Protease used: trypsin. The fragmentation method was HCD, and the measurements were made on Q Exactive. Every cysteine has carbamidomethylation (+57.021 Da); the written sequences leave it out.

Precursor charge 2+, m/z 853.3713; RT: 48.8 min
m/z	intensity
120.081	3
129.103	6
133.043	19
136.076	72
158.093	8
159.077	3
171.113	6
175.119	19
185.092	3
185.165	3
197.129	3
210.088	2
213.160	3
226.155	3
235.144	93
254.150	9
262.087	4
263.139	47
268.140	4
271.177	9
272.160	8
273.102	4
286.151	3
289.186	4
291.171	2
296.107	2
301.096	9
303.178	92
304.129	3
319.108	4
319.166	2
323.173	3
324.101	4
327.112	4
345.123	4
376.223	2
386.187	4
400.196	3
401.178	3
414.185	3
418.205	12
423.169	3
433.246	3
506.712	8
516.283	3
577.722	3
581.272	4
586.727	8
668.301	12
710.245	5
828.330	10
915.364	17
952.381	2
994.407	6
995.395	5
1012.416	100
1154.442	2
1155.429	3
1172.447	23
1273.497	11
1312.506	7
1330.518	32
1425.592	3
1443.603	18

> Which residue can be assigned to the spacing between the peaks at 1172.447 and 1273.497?
Peak-to-peak difference 101.050; matches threonine (T), residue mass 101.048.

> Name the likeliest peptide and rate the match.
YVLGTCPSCSYDGAR
How sure: 0.99
Runners-up: -

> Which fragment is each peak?
  175.12 y1
  303.18 y3
  418.21 y4
  581.27 y5
  668.30 y6
  828.33 y7
  915.36 y8
  1012.42 y9
  506.71 y9²⁺
  1172.45 y10
  586.73 y10²⁺
  1273.50 y11
  1330.52 y12
  1443.60 y13
  263.14 b2
  376.22 b3
  433.25 b4
  158.09 y1-NH3
  286.15 y3-NH3
  400.20 y4-H2O
  401.18 y4-NH3
  994.41 y9-H2O
  995.40 y9-NH3
  1154.44 y10-H2O
  1155.43 y10-NH3
  577.72 y10-H2O²⁺
  1312.51 y12-H2O
  1425.59 y13-H2O
  516.28 b5-H2O
  235.14 a2
  159.08 internal GT
  171.11 internal LG
  185.09 internal PS
  185.17 internal VL-CO
  213.16 internal VL
  254.15 internal LGT-H2O
  262.09 internal TC
  272.16 internal LGT
  301.10 internal GTC-H2O
  319.11 internal GTC
  327.11 internal CPS-H2O
  345.12 internal CPS
  710.25 internal PSCSYD
  133.04 imm. C(cam)
  136.08 imm. Y

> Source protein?
Methionine--tRNA ligase (metG, Q73NT9), residues 137 to 151.

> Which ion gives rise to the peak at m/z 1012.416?
The peak at m/z 1012.416 comes from y9, that is, the last 9 residues (PSCSYDGAR), charge 1+.

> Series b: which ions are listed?
b2, b3 and b4.